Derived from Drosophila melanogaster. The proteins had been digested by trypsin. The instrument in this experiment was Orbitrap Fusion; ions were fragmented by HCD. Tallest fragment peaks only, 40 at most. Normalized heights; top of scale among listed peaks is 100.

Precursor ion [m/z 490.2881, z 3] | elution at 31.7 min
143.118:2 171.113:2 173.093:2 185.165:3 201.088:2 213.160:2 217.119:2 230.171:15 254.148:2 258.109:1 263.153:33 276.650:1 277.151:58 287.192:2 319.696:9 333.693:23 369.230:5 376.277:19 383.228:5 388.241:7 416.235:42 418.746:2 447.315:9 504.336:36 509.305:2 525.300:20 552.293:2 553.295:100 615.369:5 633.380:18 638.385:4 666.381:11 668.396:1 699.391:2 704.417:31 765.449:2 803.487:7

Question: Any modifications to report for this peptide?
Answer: Yes. The peptide carries the following: a TMT 6/10/11-plex tag on the N-terminus and a TMT 6/10/11-plex tag on K10.

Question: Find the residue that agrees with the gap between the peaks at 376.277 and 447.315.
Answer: The separation is 71.038, consistent with alanine (A) at residue mass 71.037.

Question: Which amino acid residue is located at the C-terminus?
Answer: K (lysine).

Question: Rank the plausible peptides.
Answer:
  [+229.1629]-GEHLVAEGAK[+229.1629] (confidence 99%)

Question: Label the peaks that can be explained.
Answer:
* 143.118 = internal VA-CO
* 171.113 = internal VA
* 173.093 = internal AE-CO
* 185.165 = internal LV-CO
* 201.088 = internal AE
* 213.160 = internal LV
* 230.171 = cleaved tag
* 258.109 = internal AEG
* 277.151 = b3^2
* 287.192 = b1
* 333.693 = b4^2
* 376.277 = y1
* 383.228 = b5^2
* 388.241 = a2
* 416.235 = b2
* 418.746 = b6^2
* 447.315 = y2
* 504.336 = y3
* 525.300 = a3
* 553.295 = b3
* 615.369 = y4-H2O
* 633.380 = y4
* 638.385 = a4
* 666.381 = b4
* 704.417 = y5
* 765.449 = b5
* 803.487 = y6